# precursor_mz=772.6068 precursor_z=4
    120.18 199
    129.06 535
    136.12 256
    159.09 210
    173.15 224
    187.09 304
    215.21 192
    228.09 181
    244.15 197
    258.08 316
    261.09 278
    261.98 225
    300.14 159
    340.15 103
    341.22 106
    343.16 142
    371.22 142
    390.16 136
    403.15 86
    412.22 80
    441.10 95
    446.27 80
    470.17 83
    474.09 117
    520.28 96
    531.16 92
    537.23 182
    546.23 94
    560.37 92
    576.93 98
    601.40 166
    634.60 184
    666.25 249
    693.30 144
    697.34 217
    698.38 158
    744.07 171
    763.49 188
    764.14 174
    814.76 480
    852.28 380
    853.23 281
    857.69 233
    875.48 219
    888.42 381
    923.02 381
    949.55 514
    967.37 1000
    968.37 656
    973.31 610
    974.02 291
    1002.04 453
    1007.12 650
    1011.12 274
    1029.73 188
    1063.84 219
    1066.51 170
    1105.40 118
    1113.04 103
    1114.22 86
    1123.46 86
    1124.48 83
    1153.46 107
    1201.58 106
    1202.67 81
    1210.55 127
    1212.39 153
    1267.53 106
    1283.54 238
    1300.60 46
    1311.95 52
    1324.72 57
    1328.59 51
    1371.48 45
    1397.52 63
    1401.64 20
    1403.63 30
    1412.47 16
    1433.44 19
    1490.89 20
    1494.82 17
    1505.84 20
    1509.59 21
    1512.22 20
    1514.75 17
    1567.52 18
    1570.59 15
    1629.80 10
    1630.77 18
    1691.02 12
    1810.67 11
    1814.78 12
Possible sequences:
  EKDGAVEAEDR(cit)VTIDFTGSVDGEEFEGGK (confidence 65%)
  EKDGAVEAEDRVTIDFTGSVDGEEFEGGK via the M+1 peak (confidence 25%)
Observed mass: 3086.398 Da
Explained peaks for the first candidate: y3 261.09; y4 390.16; y5 537.23; y6 666.25; y8 852.28; y9 967.37; y10 1066.51; y11 1153.46; y12 1210.55; y21³⁺ 763.49; b2 258.08; b11 1201.58; b11²⁺ 601.40; b12 1300.60; b13 1401.64; b14 1514.75; b15 1629.80; y1-H2O 129.06; y3-NH3 244.15; y5-NH3 520.28; b4-H2O 412.22; b12-NH3 1283.54; b3²⁺ or y2-NH3 187.09; b24-NH3²⁺ or b24-H2O²⁺ 1267.53; y9+i 968.37; b11+i 1202.67

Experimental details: Protease used: trypsin. Acquisition: HCD on Orbitrap Fusion. Fragment masses are of low resolution, good to about 0.5 m/z.